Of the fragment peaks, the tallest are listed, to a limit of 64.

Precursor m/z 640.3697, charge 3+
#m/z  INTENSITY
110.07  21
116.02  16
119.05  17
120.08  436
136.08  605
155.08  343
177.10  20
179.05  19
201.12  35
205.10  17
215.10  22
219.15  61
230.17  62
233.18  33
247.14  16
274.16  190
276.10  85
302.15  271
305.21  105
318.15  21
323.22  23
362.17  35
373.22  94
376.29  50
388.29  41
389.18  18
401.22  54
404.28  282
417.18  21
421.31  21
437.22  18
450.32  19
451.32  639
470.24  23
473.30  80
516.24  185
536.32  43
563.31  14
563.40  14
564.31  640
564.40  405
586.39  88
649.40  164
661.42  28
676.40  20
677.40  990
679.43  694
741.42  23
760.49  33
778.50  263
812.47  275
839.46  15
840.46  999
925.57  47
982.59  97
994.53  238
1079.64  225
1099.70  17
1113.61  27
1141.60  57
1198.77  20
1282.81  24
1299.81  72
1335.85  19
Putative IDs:
1. [TMTpro]-VC[Carbamidomethyl]LYPGFVDLK[TMTpro] | 99%
Modifications: a TMTpro tag on the N-terminus, carbamidomethylation on C2 and a TMTpro tag on K11 | Molecular formula: C78[13C]14H145N15[15N]4O22S | Calculated mass: 1918.0883 Da | Share of listed intensity explained: 88% | Protein's organism: Rattus norvegicus | Measured neutral mass: 1918.087 Da
Peak annotations:
ion	m/z
y1	451.32
y2	564.40
y3	679.43
y4	778.50
y5	925.57
y6	982.59
y7	1079.64
b1	404.28
b2	564.31
b3	677.40
b4	840.46
b6	994.53
b7	1141.60
y3-H2O	661.42
y4-H2O	760.49
a1	376.29
a2	536.32
a3	649.40
a4	812.47
a7	1113.61
internal PG	155.08
internal GF-CO	177.10
internal GF	205.10
internal VD	215.10
internal FV-CO	219.15
internal FV	247.14
internal PGF	302.15
internal YPG	318.15
internal FVD	362.17
internal PGFV	401.22
internal PGFVD	516.24
immonium F	120.08
immonium Y	136.08
whole tag	305.21

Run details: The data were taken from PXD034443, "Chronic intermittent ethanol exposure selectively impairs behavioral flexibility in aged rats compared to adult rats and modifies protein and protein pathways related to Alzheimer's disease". The biological source of the sample is Rattus norvegicus. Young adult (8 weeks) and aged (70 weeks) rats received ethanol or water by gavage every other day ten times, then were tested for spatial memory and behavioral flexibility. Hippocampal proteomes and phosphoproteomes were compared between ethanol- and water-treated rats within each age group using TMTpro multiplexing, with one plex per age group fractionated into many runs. Sample conditions: material: hippocampus; time: young adult (8 weeks old at start); tmt mix: ethanol gavage and water gavage rats; fraction: 16. Proteins were cut into peptides with trypsin. The data come from Q Exactive HF.